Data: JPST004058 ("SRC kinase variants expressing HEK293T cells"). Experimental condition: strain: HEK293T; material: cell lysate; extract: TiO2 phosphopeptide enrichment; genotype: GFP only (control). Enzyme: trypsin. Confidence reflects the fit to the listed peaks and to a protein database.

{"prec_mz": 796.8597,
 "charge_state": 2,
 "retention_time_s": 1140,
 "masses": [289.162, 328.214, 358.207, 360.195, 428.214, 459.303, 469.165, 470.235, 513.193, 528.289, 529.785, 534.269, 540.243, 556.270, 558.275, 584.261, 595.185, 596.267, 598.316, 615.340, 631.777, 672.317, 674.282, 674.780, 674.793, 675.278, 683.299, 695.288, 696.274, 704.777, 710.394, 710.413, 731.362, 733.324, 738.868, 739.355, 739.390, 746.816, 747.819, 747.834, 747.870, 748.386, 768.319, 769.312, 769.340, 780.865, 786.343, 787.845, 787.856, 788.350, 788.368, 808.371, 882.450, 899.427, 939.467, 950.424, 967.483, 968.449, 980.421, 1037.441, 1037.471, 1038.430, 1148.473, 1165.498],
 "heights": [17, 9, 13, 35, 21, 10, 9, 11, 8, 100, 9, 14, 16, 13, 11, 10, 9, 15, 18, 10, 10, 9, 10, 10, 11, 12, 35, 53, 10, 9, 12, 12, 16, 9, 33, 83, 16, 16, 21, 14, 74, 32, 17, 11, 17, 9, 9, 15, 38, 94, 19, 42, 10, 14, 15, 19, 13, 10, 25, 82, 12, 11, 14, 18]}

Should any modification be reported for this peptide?
Yes, the following: phosphorylation on S10.

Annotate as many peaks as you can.
y2	289.16
y3	360.20
b4	428.21
y10-H3PO4++	470.24
y5	528.29
y11-H3PO4++	534.27
b5	556.27
b6-NH3	596.27
y13-H2O++	674.28
y13-NH3++	674.78
y13-NH3++ isotope	675.28
y13++	683.30
y6	695.29
y7-H3PO4	710.39
precursor-H3PO4++	747.87
b8-NH3	768.32
precursor-H2O++	787.86
precursor-NH3++	788.35
y7	808.37
y9-H3PO4	882.45
y10-H3PO4	939.47
y9	980.42
y10	1037.44
y11-NH3	1148.47
y11	1165.50

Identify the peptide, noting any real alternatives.
QVAEQGGDLS[+79.9663]PAANR
Estimated confidence: secure

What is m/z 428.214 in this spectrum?
What appears at m/z 428.214 is b4, namely the first 4 residues (QVAE), charge 1+.

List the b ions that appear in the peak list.
b4 and b5.

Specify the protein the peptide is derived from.
Serine/threonine-protein kinase 10 (STK10, O94804), residues 429 to 443.